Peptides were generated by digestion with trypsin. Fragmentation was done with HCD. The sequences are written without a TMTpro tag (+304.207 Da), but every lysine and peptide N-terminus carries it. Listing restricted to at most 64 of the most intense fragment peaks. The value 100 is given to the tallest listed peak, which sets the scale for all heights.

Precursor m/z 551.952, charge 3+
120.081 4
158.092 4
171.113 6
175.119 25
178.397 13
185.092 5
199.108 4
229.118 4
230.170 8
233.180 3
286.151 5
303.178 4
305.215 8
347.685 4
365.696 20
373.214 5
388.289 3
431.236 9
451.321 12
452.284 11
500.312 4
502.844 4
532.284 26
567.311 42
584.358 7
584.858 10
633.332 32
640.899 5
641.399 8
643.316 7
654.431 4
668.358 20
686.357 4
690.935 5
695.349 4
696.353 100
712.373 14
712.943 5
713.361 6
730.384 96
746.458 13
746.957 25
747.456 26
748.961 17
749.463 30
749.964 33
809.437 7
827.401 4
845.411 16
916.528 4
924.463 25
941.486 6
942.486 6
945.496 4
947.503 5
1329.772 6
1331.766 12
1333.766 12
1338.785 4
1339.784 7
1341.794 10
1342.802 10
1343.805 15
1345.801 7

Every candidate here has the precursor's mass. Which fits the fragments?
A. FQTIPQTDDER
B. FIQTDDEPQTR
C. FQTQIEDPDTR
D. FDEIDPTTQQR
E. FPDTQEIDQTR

D
b and y ions with a match: 2 for A, 2 for B, 4 for C, 13 for D and 2 for E.

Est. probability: 0.99
Annotated peaks:
696.353,b3
730.384,y6
567.311,b2
633.332,y5
532.284,y4
924.463,b5
175.119,y1
668.358,a3
365.696,y6(2+)
845.411,y7
712.373,y6-H2O
452.284,b1
431.236,y3
305.215,tag ion
809.437,b4
171.113,internal-PT-CO
713.361,y6-NH3
286.151,y2-NH3
303.178,y2
229.118,internal-ID
199.108,internal-PT
120.081,F immonium
827.401,y7-H2O
158.092,y1-NH3